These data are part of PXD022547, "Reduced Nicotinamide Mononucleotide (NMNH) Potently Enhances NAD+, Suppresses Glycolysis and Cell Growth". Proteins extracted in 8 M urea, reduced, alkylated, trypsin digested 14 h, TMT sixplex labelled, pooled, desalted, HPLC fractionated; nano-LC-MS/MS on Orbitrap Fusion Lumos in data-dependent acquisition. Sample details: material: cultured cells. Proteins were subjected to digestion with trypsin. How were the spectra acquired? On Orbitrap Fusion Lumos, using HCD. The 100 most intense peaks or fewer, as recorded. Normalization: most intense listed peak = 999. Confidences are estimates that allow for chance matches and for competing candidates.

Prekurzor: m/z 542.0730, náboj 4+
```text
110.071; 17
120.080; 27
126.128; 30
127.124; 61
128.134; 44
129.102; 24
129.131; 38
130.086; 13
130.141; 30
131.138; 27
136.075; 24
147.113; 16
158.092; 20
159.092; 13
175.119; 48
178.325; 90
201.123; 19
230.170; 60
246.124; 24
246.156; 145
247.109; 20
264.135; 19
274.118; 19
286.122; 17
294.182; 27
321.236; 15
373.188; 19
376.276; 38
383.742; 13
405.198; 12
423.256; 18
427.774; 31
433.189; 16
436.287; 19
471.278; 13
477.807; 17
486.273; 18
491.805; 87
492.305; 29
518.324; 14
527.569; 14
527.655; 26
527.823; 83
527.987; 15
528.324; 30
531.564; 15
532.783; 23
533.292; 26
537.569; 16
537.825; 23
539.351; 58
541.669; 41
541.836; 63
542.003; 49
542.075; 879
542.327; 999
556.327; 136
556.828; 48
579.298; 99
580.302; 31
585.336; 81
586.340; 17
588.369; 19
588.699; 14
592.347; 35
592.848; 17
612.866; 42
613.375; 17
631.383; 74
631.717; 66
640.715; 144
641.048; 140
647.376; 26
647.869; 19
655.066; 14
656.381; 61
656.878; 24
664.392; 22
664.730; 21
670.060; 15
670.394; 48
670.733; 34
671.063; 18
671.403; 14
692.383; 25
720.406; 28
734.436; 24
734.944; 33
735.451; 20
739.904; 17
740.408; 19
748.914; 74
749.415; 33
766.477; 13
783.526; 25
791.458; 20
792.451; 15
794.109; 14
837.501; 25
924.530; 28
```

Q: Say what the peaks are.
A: 175.119 -> y1, 246.156 -> y2, 585.336 -> y5, 471.278 -> y8++, 527.823 -> y9++, 592.347 -> y10++, 720.406 -> y13++, 748.914 -> y14++, 427.774 -> b7++, 491.805 -> b8++, 556.327 -> b9++, 612.866 -> b10++, 656.381 -> b11++, 527.655 -> b13+++, 640.715 -> b16+++, 664.392 -> b17+++, 158.092 -> y1-NH3, 924.530 -> y8-NH3, 739.904 -> y14-H2O++, 740.408 -> y14-NH3++, 539.351 -> b3-NH3, 766.477 -> b6-NH3, 383.742 -> b6-NH3++, 837.501 -> b7-NH3, 647.376 -> b11-H2O++, 647.869 -> b11-NH3++, 537.569 -> precursor-H2O++++, 537.825 -> precursor-NH3++++, 542.075 -> precursor++++, 201.123 -> internal LS, 230.170 -> cleaved tag, 126.128 -> tag reporter, 127.124 -> tag reporter, 128.134 -> tag reporter, 129.131 -> tag reporter, 130.141 -> tag reporter, 131.138 -> tag reporter, 492.305 -> b8++ iso1, 527.987 -> b13+++ iso1, 528.324 -> y9++ iso1, 542.327 -> precursor++++ iso1, 556.828 -> b9++ iso1, 586.340 -> y5 iso1, 592.848 -> y10++ iso1, 641.048 -> b16+++ iso1, 656.878 -> b11++ iso1, 664.730 -> b17+++ iso1, 749.415 -> y14++ iso1

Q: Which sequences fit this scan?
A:
1) [TMT6plex]-RLGIGGAQELSLRPLEAR, probability 99%

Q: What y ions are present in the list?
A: y1, y2, y5, y8, y9, y10, y13 and y14.

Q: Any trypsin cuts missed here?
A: 1 (after R1).

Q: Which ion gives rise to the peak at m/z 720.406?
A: m/z 720.406 is labelled y13++, which refers to the last 13 residues (GAQELSLRPLEAR), charge 2+.